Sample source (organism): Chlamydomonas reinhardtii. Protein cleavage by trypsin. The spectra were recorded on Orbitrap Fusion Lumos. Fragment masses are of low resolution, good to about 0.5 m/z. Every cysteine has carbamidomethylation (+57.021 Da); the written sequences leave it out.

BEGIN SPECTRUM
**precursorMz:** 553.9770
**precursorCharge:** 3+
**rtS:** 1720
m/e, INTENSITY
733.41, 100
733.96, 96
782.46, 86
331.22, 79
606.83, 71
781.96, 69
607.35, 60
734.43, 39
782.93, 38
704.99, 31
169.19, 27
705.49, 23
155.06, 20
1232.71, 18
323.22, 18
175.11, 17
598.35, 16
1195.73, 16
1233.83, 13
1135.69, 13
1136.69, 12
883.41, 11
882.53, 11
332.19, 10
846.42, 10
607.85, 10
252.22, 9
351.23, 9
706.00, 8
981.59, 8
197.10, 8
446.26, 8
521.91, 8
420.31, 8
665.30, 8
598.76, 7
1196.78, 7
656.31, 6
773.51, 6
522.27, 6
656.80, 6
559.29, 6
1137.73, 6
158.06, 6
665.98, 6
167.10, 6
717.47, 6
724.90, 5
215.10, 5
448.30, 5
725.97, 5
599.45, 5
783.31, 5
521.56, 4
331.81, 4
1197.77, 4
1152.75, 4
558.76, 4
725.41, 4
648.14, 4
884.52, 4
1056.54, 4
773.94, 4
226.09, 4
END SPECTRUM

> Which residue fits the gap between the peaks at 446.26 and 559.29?
The distance between the peaks is 113.03, which fits the residue mass of leucine or isoleucine (L/I), 113.08.

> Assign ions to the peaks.
y(1)+ +R (175.11), y(3)+ +VG (331.22), y(4)+ +D (446.26), y(5)+ +L (559.29), y(7)+ +GT (717.47), y(8)+ +E (846.42), y(11)++ +PLR (606.83), y(13)++ +PV (704.99), y(14)++ +G (733.41), y(15)++ +P (781.96), y(15)+++ (521.91), b(3)+ +PPG (252.22), b(5)+ +PV (448.30), b(13)++ (665.30), y(1)-NH3+ (158.06), y(2)-NH3+ (215.10), y(11)-NH3+ (1195.73), a(2)+ (167.10), y(11)-NH3+ iso1 (1196.78)

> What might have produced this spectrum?
  PPGPVPLREGTLDVGR: firm, 99%

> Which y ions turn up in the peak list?
y1, y3, y4, y5, y7, y8, y11, y13, y14 and y15.

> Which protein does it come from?
Uncharacterized protein (CHLRE_12g534450v5, A8IVP1), residues 53 to 68.

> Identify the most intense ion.
What appears at m/z 733.41 is y(14)++, namely the last 14 residues (GPVPLREGTLDVGR), charge 2+.